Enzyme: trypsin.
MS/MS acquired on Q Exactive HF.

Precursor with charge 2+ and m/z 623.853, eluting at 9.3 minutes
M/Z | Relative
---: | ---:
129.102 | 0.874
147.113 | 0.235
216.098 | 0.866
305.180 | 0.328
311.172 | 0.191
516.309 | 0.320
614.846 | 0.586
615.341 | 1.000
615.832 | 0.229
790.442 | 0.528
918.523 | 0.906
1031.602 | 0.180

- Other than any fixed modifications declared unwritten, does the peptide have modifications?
  No, none to report.

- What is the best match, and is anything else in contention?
  NTIKDEKIASK
Match probability: 99%
Next best: none found

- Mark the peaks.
  precursor-17^2+ 615.34
y(8) 918.52
y(1)-18 129.10
b(2) 216.10
precursor-18^2+ 614.85
y(7) 790.44
y(3) 305.18
y(9)^2+ 516.31
y(1) 147.11
b(3)-18 311.17
y(9) 1031.60

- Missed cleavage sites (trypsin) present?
  missed=2; after K4 and K7.